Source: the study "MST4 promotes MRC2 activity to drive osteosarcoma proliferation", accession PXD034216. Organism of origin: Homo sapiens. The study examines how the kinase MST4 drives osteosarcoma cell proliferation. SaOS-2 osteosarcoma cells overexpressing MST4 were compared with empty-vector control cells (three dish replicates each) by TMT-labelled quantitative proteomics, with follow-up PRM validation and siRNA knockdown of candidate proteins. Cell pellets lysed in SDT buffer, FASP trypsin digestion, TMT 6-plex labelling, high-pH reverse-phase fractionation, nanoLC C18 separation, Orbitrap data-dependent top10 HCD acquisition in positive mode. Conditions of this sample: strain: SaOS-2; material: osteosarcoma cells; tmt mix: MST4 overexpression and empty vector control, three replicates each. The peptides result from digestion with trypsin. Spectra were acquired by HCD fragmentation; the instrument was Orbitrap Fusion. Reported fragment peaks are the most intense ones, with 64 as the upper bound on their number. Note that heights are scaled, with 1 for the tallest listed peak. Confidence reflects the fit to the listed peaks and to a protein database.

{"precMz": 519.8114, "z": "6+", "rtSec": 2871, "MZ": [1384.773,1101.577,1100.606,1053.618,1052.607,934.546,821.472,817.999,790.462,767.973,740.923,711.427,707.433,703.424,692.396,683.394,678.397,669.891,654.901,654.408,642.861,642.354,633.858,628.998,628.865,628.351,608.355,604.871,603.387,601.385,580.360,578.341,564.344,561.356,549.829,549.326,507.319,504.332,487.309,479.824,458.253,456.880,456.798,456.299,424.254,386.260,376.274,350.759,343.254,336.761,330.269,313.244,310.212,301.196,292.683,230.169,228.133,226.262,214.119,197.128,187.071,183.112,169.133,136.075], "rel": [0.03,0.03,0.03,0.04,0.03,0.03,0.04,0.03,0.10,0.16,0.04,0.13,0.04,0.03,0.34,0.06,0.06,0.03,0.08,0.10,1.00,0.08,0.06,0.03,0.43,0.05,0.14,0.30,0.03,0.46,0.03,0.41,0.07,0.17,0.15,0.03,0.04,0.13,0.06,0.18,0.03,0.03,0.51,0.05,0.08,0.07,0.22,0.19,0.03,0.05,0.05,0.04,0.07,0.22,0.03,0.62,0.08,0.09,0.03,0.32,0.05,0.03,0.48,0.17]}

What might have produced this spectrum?
[TMT6plex]-LK[TMT6plex]PDEGGEVPVLNVSYK[TMT6plex]PQK[TMT6plex] [0.99]

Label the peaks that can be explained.
136.075: immonium Y
169.133: internal VP-CO
187.071: internal EG
197.128: internal VP
214.119: internal NV
228.133: internal LN
230.169: tag ion
292.683: y3-NH3^2
301.196: y3^2
310.212: internal PVL
343.254: b1
350.759: b2^2
376.274: y1
424.254: internal PVLN
456.798: b4^2
479.824: y4^2
487.309: y2-NH3
504.332: y2
549.829: b6^2
561.356: y5^2
578.341: b7^2
601.385: y3
604.871: y6^2
608.355: internal SYK[TMT6plex]
633.858: b8-H2O^2
642.861: b8^2
654.408: y7^2
683.394: b9-H2O^2
692.396: b9^2
711.427: y8^2
740.923: b10^2
767.973: y9^2
790.462: b11^2

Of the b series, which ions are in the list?
b1, b2, b4, b6, b7, b8, b9, b10 and b11.